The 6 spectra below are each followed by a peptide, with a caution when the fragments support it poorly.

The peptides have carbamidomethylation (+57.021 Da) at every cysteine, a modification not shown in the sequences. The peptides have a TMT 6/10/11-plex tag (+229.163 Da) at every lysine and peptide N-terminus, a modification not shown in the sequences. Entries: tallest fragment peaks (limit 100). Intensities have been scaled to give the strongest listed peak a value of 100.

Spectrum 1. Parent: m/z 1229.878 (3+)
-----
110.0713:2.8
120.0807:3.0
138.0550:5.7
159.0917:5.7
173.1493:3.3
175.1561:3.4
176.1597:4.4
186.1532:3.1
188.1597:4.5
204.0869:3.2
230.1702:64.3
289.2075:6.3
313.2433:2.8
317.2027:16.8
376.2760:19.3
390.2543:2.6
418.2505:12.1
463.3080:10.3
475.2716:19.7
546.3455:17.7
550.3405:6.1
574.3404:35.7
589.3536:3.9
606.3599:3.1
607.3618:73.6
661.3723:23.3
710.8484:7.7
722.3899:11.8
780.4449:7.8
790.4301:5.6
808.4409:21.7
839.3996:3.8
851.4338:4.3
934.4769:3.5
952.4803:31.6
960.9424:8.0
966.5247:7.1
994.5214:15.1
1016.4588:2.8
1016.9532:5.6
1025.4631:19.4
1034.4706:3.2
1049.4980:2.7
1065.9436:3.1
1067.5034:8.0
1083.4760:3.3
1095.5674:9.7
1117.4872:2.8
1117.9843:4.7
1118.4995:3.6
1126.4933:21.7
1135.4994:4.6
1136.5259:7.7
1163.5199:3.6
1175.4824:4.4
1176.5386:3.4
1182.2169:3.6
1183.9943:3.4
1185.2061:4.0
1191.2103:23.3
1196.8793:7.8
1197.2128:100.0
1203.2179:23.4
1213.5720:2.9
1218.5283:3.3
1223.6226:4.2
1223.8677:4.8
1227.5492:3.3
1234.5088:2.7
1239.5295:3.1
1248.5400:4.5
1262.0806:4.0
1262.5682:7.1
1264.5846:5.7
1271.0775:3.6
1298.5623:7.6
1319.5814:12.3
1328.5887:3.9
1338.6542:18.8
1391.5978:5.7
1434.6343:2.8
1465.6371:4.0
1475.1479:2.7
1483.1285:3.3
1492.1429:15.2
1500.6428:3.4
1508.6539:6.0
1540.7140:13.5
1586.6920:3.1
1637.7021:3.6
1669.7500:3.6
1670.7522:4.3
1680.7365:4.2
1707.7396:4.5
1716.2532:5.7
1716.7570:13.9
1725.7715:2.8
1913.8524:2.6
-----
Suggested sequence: STGVSFWTQDSDENEQERQS(+79.97)DTEDGSSK
Estimated probability: 0.99
From protein: Protein phosphatase 1 regulatory subunit 12A (Ppp1r12a, Q10728) | Residues the ladder does not order: S11-D12, N14-R18
Marked peaks:
| m/z | ion |
|---|---|
| 120.0807 | imm(F) |
| 159.0917 | imm(W) |
| 230.1702 | intact tag |
| 289.2075 | a1 |
| 317.2027 | b1 |
| 376.2760 | y1 |
| 390.2543 | a2 |
| 418.2505 | b2 |
| 463.3080 | y2 |
| 475.2716 | b3 |
| 546.3455 | a4 |
| 550.3405 | y3 |
| 574.3404 | b4 |
| 589.3536 | y4-18 |
| 607.3618 | y4 |
| 661.3723 | b5 |
| 710.8484 | y11-98^2 |
| 722.3899 | y5 |
| 780.4449 | a6 |
| 790.4301 | b6-18 |
| 808.4409 | b6 |
| 839.3996 | y13-98^2 |
| 851.4338 | y6 |
| 934.4769 | y7-18 |
| 952.4803 | y7 |
| 960.9424 | y15-98^2 |
| 966.5247 | a7 |
| 994.5214 | b7 |
| 1025.4631 | y16-98^2 |
| 1049.4980 | y8-18 |
| 1065.9436 | y16-17^2 |
| 1067.5034 | y8 |
| 1095.5674 | b8 |
| 1126.4933 | y18-98^2 |
| 1136.5259 | y9-98 |
| 1163.5199 | b18^2 |
| 1175.4824 | y18^2 |
| 1197.2128 | parent-98^3 |
| 1223.6226 | b9 |
| 1223.8677 | parent-18^3 |
| 1227.5492 | b19^2 |
| 1234.5088 | y9 |
| 1264.5846 | y10-98 |
| 1298.5623 | y21-98^2 |
| 1319.5814 | b21-98^2 |
| 1338.6542 | b10 |
| 1391.5978 | y22-98^2 |
| 1434.6343 | b23-98^2 |
| 1492.1429 | b24-98^2 |
| 1500.6428 | y11-18 |
| 1508.6539 | y24-98^2 |
| 1540.7140 | b12 |
| 1586.6920 | y26-98^2 |
| 1669.7500 | b13 |
| 1670.7522 | b13 iso1 |

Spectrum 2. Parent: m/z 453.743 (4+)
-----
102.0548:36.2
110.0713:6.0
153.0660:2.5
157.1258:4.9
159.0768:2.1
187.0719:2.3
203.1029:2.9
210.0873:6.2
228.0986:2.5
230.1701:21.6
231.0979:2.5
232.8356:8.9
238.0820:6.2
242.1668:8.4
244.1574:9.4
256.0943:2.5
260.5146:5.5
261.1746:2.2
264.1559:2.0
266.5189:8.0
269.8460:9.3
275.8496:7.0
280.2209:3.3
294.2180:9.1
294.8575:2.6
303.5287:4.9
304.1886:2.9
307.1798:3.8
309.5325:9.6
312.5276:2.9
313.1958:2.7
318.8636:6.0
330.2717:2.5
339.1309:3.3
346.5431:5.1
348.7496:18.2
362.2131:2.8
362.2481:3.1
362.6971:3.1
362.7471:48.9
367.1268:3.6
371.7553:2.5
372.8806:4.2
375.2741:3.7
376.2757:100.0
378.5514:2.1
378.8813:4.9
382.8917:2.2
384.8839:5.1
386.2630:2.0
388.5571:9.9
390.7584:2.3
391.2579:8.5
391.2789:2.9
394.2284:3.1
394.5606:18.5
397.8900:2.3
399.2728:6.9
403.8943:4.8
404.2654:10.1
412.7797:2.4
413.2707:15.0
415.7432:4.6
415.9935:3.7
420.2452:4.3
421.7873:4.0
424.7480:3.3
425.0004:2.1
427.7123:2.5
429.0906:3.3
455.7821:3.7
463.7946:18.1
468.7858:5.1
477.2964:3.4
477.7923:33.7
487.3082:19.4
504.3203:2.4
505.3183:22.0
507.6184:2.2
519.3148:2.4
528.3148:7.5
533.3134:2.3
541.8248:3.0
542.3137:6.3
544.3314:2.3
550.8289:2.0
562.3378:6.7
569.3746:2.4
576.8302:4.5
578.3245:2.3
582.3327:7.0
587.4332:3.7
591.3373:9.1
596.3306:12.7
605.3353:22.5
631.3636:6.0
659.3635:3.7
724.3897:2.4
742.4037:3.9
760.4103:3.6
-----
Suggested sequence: KHTEES(+79.97)GEK
Estimated probability: 0.98
From protein: Secretogranin-1 (Chgb, O35314) | Residues the ladder does not order: none
Marked peaks:
| m/z | ion |
|---|---|
| 102.0548 | imm(E) |
| 110.0713 | imm(H) |
| 159.0768 | int. GE-28 |
| 187.0719 | int. GE |
| 203.1029 | int. TE-28 |
| 230.1701 | intact tag |
| 231.0979 | int. TE |
| 242.1668 | b2^3 |
| 244.1574 | y2-18^2 |
| 275.8496 | b3^3 |
| 294.2180 | b1^2 |
| 318.8636 | b4^3 |
| 362.7471 | b2^2 |
| 376.2757 | y1 |
| 404.2654 | b3-18^2 |
| 413.2707 | b3^2 |
| 468.7858 | b4-18^2 |
| 477.7923 | b4^2 |
| 487.3082 | y2-18 |
| 505.3183 | y2 |
| 533.3134 | b5-18^2 |
| 542.3137 | b5^2 |
| 544.3314 | y3-18 |
| 562.3378 | y3 |
| 576.8302 | b6-98^2 |
| 587.4332 | b1 |
| 605.3353 | b7-98^2 |
| 631.3636 | y4-98 |
| 760.4103 | y5-98 |

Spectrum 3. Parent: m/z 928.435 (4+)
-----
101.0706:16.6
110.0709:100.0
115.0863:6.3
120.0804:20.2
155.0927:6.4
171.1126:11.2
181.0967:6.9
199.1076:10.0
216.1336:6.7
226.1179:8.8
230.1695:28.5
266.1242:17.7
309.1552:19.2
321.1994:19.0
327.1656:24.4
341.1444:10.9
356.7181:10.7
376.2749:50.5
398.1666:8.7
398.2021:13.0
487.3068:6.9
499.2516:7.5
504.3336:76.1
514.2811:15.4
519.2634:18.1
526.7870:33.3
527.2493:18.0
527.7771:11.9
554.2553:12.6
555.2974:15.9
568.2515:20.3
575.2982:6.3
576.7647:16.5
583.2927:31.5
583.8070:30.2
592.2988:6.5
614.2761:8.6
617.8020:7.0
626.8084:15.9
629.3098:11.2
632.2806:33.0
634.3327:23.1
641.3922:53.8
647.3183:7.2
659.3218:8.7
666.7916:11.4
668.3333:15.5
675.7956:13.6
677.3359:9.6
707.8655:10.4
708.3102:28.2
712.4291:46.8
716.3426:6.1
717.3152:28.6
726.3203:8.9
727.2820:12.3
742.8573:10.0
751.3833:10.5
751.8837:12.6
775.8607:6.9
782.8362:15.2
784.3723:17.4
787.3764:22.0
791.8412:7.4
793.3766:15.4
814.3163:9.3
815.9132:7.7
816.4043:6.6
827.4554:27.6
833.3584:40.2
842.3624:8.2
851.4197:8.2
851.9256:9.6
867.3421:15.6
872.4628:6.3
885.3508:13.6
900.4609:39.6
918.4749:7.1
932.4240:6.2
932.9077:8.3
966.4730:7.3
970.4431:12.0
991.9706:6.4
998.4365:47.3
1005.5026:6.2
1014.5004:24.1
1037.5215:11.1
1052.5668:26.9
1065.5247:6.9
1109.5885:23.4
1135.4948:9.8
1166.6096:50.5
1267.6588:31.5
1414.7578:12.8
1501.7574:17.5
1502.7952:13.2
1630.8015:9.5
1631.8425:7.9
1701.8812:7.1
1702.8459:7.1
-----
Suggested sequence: T(+79.97)NSDSALHQSTMTPTQAESFTGGPQDAHQK
Estimated probability: 0.50
Other contenders: TNS(+79.97)DSALHQSTMTPTQAESFTGGPQDAHQK (0.45)
Positional isomers that this scan does not fully resolve.
Marked peaks for the leading candidate:
| m/z | ion |
|---|---|
| 101.0706 | imm(Q) |
| 110.0709 | imm(H) |
| 120.0804 | imm(F) |
| 171.1126 | int. TP-28 |
| 181.0967 | int. TP-18 |
| 199.1076 | int. TP |
| 226.1179 | int. PQ |
| 230.1695 | intact tag |
| 266.1242 | int. HQ |
| 309.1552 | int. PTQ-18 |
| 321.1994 | y3^2 |
| 327.1656 | int. PTQ |
| 341.1444 | int. PQD |
| 356.7181 | y4^2 |
| 376.2749 | y1 |
| 398.1666 | int. GPQD |
| 398.2021 | int. PTQA |
| 487.3068 | y2-17 |
| 504.3336 | y2 |
| 514.2811 | b3-98 |
| 519.2634 | b8-98^2 |
| 526.7870 | y7^2 |
| 555.2974 | y8^2 |
| 568.2515 | b8^2 |
| 575.2982 | y9-17^2 |
| 583.2927 | b9-98^2 |
| 583.8070 | y9^2 |
| 614.2761 | int. PTQAES |
| 626.8084 | b10-98^2 |
| 629.3098 | b4-98 |
| 632.2806 | b9^2 |
| 634.3327 | y10^2 |
| 641.3922 | y3 |
| 666.7916 | b10-18^2 |
| 675.7956 | b10^2 |
| 677.3359 | b11-98^2 |
| 707.8655 | y11^2 |
| 712.4291 | y4 |
| 716.3426 | b5-98 |
| 717.3152 | b11-18^2 |
| 726.3203 | b11^2 |
| 727.2820 | b4 |
| 742.8573 | b12-98^2 |
| 751.3833 | y12^2 |
| 751.8837 | y12^2 iso1 |
| 782.8362 | b12-18^2 |
| 787.3764 | b6-98 |
| 791.8412 | b12^2 |
| 793.3766 | b13-98^2 |
| 814.3163 | b5 |
| 827.4554 | y5 |
| 833.3584 | b13-18^2 |
| 842.3624 | b13^2 |
| 851.4197 | y14^2 |
| 851.9256 | y14^2 iso1 |
| 867.3421 | b6-18 |
| 885.3508 | b6 |
| 900.4609 | b7-98 |
| 932.9077 | b15-17^2 |
| 966.4730 | y25^3 |
| 970.4431 | a7 |
| 991.9706 | b17-98^2 |
| 998.4365 | b7 |
| 1005.5026 | y17-18^2 |
| 1014.5004 | y17^2 |
| 1037.5215 | b8-98 |
| 1052.5668 | y7 |
| 1109.5885 | y8 |
| 1135.4948 | b8 |
| 1166.6096 | y9 |
| 1267.6588 | y10 |
| 1501.7574 | y12 |
| 1630.8015 | y13 |

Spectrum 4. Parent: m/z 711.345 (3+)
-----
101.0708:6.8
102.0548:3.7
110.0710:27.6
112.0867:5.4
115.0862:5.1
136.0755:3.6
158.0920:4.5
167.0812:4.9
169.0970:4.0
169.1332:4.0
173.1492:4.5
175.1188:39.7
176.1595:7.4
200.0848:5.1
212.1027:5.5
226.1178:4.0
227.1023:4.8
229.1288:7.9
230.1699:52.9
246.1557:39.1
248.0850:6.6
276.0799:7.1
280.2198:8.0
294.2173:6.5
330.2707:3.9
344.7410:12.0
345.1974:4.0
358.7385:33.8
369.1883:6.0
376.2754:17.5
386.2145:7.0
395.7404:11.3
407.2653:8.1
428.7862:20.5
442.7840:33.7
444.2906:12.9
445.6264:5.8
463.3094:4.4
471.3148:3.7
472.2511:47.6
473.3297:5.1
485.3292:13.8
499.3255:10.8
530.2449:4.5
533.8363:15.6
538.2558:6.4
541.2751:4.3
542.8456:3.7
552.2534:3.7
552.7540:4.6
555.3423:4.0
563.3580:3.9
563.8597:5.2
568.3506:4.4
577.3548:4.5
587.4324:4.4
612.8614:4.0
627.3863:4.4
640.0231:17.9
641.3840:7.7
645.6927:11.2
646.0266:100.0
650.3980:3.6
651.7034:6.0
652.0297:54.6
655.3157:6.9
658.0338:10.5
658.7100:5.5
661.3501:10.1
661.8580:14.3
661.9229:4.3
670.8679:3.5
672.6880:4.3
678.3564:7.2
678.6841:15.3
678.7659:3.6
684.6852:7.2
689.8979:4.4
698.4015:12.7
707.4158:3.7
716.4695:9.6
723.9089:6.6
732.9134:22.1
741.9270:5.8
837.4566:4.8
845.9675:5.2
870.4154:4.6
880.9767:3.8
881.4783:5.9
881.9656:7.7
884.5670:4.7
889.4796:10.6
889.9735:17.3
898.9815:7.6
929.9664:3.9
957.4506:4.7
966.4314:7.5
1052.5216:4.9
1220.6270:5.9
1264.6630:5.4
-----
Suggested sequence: KEPAIS(+79.97)SQNS(+79.97)PEAR
Estimated probability: 0.98
From protein: Transcription elongation factor A protein 1 (Tcea1, Q4KLL0) | Residues the ladder does not order: S6-S10, P11-E12
Marked peaks:
| m/z | ion |
|---|---|
| 101.0708 | imm(Q) |
| 102.0548 | imm(E) |
| 112.0867 | imm(R-17) |
| 158.0920 | y1-17 |
| 175.1188 | y1 |
| 229.1288 | y2-17 |
| 230.1699 | intact tag |
| 246.1557 | y2 |
| 294.2173 | b1^2 |
| 358.7385 | b2^2 |
| 407.2653 | b3^2 |
| 442.7840 | b4^2 |
| 472.2511 | y4 |
| 499.3255 | b5^2 |
| 533.8363 | b6-98^2 |
| 541.2751 | y5-98 |
| 577.3548 | b7-98^2 |
| 587.4324 | b1 |
| 641.3840 | b8-98^2 |
| 655.3157 | y6-98 |
| 678.6841 | parent-98^3 |
| 698.4015 | b9-98^2 |
| 716.4695 | b2 |
| 884.5670 | b4 |

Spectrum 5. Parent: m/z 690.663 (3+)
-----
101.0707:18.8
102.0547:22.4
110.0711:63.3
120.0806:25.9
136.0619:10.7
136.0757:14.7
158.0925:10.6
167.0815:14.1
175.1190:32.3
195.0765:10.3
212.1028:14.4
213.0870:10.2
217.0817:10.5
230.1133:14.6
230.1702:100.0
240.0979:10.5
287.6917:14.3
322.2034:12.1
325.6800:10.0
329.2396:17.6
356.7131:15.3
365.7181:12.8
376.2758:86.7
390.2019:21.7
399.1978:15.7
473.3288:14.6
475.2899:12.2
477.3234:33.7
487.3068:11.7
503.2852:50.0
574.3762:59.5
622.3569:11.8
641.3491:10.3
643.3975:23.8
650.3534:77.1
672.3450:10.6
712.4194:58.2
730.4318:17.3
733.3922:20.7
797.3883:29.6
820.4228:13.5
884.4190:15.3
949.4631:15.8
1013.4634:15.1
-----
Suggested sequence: CIFM(+15.99)SETQSS(+79.97)PTK
Estimated probability: 0.98
Residues the ladder does not order: T7-S10
Marked peaks:
| m/z | ion |
|---|---|
| 101.0707 | imm(Q) |
| 102.0547 | imm(E) |
| 120.0806 | imm(F) |
| 212.1028 | int. TQ-18 |
| 217.0817 | int. SE |
| 230.1133 | int. TQ |
| 230.1702 | intact tag |
| 287.6917 | y3^2 |
| 322.2034 | y4-98^2 |
| 365.7181 | y5-98^2 |
| 376.2758 | y1 |
| 390.2019 | b1 |
| 475.2899 | a2 |
| 477.3234 | y2 |
| 503.2852 | b2 |
| 574.3762 | y3 |
| 622.3569 | a3 |
| 643.3975 | y4-98 |
| 650.3534 | b3 |
| 730.4318 | y5-98 |
| 733.3922 | b4-64 |
| 797.3883 | b4 |
| 820.4228 | b5-64 |
| 884.4190 | b5 |
| 949.4631 | b6-64 |
| 1013.4634 | b6 |

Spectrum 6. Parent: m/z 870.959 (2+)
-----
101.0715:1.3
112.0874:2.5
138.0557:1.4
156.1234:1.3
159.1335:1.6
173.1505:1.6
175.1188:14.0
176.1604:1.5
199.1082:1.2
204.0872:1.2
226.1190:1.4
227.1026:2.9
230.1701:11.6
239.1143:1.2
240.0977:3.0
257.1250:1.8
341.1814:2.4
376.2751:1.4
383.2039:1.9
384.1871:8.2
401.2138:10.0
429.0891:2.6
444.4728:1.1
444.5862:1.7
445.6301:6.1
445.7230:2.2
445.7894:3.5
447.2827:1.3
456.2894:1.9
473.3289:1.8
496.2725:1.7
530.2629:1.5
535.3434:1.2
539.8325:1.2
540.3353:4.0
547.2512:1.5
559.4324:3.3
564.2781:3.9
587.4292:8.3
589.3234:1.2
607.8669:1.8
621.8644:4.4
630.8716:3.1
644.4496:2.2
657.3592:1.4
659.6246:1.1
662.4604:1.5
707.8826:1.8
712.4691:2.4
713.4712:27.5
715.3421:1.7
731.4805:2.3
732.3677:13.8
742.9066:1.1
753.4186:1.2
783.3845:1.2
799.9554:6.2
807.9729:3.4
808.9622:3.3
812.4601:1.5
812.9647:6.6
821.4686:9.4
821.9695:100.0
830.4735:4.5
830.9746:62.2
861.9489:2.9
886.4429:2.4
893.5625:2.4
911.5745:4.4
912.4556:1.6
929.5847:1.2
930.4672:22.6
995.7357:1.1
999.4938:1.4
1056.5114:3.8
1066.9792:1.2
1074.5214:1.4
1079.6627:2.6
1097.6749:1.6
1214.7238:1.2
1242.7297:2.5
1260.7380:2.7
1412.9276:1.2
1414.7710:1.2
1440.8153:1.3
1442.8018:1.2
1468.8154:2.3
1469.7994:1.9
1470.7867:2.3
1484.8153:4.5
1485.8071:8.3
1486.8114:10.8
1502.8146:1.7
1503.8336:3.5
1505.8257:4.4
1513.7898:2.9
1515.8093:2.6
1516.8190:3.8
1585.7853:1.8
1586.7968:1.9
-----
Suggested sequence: KGS(+79.97)PTPAYPER
Estimated probability: 0.95
From protein: Family with sequence similarity 83, member H (Fam83h, A0A0G2K8J4) | Residues the ladder does not order: P4-T5, P6-A7, P9-E10
Marked peaks:
| m/z | ion |
|---|---|
| 112.0874 | imm(R-17) |
| 175.1188 | y1 |
| 199.1082 | int. PT |
| 227.1026 | int. PE |
| 230.1701 | intact tag |
| 383.2039 | y3-18 |
| 384.1871 | y3-17 |
| 401.2138 | y3 |
| 456.2894 | b5-98^2 |
| 496.2725 | b5-18^2 |
| 530.2629 | int. PTPAY |
| 540.3353 | b7-98^2 |
| 547.2512 | y4-17 |
| 559.4324 | a1 |
| 564.2781 | y4 |
| 587.4292 | b1 |
| 589.3234 | b7^2 |
| 621.8644 | b8-98^2 |
| 644.4496 | b2 |
| 713.4712 | b3-98 |
| 715.3421 | y6-17 |
| 732.3677 | y6 |
| 821.9695 | parent-98^2 |
| 861.9489 | parent-18^2 |
| 911.5745 | b5-98 |
| 912.4556 | y8-18 |
| 930.4672 | y8 |
| 999.4938 | y9-98 |
| 1056.5114 | y10-98 |
| 1079.6627 | b7-98 |
| 1242.7297 | b8-98 |
| 1468.8154 | b10-98 |

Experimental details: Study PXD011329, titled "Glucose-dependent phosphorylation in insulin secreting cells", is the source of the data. Source organism: Rattus norvegicus. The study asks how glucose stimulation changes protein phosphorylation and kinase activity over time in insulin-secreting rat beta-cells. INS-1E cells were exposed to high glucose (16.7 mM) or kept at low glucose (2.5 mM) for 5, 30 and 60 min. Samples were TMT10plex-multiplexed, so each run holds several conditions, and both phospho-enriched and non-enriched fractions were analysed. Enzyme: trypsin. Note that the instrument was LTQ Orbitrap Elite.